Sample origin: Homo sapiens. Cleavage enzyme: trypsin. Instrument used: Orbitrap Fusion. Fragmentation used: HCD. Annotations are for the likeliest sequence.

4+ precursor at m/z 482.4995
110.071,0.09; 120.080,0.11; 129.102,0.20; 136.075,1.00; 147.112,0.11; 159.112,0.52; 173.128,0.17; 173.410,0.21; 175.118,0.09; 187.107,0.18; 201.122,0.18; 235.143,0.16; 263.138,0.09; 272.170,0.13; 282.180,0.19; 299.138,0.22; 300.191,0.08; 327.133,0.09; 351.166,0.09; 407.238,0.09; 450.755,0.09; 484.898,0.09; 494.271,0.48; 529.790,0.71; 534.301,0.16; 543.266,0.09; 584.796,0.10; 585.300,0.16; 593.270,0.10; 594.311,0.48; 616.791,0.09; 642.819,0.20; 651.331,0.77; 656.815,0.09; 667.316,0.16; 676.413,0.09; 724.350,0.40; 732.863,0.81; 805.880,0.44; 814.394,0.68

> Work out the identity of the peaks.
110.071: H immonium
136.075: Y immonium
159.112: int(SV-CO)
173.128: a2
175.118: y1
187.107: int(SV)
201.122: b2
235.143: int(VY-CO)
263.138: int(VY)
272.170: y2
282.180: b3-H2O
299.138: int(YY-CO)
300.191: b3
327.133: int(YY)
407.238: y6²⁺
450.755: y7²⁺
494.271: y8²⁺
529.790: y9²⁺
534.301: y4
543.266: y13³⁺
585.300: y10-H2O²⁺
594.311: y10²⁺
642.819: y11-NH3²⁺
651.331: y11²⁺
676.413: y5
724.350: y12-NH3²⁺
732.863: y12²⁺
805.880: y13-NH3²⁺
814.394: y13²⁺

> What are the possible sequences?
ISVYYNEASSHK[+14.0157]YVPR
Probability correct: 90%
Other contenders: none close

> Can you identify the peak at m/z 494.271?
m/z 494.271 is identified as y8²⁺, representing the last 8 residues (SSHKYVPR), charge 2+.